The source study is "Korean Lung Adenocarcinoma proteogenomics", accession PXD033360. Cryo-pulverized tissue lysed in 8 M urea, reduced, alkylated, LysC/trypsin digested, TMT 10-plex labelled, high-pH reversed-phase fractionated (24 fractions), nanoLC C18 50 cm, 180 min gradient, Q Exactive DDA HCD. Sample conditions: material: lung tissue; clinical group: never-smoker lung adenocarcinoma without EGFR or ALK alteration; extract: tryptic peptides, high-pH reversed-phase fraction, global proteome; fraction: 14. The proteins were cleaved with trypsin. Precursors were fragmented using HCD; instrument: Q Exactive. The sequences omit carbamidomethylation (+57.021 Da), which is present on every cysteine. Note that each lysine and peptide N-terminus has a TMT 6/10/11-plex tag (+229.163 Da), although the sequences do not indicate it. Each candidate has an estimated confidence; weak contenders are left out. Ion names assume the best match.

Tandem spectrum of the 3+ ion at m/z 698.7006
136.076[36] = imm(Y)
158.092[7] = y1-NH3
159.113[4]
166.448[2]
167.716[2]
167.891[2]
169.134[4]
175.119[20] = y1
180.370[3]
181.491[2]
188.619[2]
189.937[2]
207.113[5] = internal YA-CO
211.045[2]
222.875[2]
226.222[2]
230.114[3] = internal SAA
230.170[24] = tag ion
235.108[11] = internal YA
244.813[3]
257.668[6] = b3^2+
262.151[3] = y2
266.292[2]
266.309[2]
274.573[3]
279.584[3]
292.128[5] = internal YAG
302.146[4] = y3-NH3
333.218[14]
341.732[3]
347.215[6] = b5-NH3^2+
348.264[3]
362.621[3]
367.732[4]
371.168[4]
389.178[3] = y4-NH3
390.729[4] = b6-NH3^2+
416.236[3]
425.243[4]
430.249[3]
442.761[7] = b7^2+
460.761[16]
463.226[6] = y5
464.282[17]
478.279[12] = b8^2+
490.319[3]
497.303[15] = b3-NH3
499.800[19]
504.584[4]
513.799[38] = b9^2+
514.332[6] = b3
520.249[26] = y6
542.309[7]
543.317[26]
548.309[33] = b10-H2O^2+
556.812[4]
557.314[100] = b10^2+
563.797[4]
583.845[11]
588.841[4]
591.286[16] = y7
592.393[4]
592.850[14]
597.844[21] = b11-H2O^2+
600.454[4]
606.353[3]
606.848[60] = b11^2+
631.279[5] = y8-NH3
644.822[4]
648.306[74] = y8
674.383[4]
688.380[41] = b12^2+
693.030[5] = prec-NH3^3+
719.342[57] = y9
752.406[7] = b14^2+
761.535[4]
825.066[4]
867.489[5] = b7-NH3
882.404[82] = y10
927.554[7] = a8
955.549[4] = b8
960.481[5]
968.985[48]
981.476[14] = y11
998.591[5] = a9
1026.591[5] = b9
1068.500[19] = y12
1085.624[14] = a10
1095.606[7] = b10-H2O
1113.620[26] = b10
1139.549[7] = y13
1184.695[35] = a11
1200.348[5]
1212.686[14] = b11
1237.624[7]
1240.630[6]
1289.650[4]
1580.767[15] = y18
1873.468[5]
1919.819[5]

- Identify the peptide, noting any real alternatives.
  {"GARPVSSAASVYAGAGGSGSR": "near certain, 99%"}

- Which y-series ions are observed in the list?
  y1, y2, y5, y6, y7, y8, y9, y10, y11, y12, y13 and y18.

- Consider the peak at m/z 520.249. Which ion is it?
  The signal at m/z 520.249 corresponds to y6, namely the last 6 residues (GGSGSR), charge 1+.

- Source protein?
  Keratin, type I cytoskeletal 18 (KRT18, P05783), residues 25 to 45.

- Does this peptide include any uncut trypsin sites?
  Missed cleavages: none.